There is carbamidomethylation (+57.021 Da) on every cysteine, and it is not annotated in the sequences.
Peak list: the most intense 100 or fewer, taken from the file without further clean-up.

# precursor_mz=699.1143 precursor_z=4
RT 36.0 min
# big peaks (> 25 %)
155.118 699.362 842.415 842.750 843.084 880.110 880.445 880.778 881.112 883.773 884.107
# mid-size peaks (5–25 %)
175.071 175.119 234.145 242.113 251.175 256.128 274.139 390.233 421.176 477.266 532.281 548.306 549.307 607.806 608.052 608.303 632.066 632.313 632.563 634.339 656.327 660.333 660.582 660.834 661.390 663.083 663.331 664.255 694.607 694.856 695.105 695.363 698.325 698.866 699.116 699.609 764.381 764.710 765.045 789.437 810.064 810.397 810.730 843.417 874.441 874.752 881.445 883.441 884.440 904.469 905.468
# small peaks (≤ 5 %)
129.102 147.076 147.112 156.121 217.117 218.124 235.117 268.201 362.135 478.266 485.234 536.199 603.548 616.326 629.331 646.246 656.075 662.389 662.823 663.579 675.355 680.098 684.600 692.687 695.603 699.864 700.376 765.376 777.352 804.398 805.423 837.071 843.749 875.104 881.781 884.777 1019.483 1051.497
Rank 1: (ac)-LLPHSEYSRPNRVPFNSQGSNPVR
P(correct): 90%
Theoretical neutral mass: 2792.4107 Da; Error: +6.2 ppm; Explained intensity: 49%; Protein match: WD repeat-containing protein 20 (WDR20, Q8TBZ3); Protein's organism: Homo sapiens
Labelled peaks:
| m/z | ion |
|---|---|
| 175.119 | y1 |
| 251.175 | b2-18 |
| 485.234 | b8^2 |
| 629.331 | y6 |
| 632.066 | y22^4 |
| 632.313 | y22^4 13C |
| 632.563 | y22^4 13C2 |
| 660.333 | y23^4 |
| 660.582 | y23^4 13C |
| 660.834 | y23^4 13C2 |
| 694.607 | precursor-18^4 |
| 694.856 | precursor-17^4 |
| 695.105 | precursor-17^4 13C |
| 764.381 | y20^3 |
| 764.710 | y20^3 13C |
| 765.045 | y20^3 13C2 |
| 765.376 | y20^3 13C3 |
| 810.064 | y21^3 |
| 810.397 | y21^3 13C |
| 810.730 | y21^3 13C2 |
| 842.415 | y22^3 |
| 842.750 | y22^3 13C |
| 843.084 | y22^3 13C2 |
| 843.417 | y22^3 13C3 |
| 880.110 | y23^3 |
| 880.445 | y23^3 13C |
| 880.778 | y23^3 13C2 |
| 881.112 | y23^3 13C3 |
| 904.469 | y16-17^2 |

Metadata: Organism of origin: Homo sapiens. Proteins were proteolysed with trypsin. Which fragmentation method? HCD.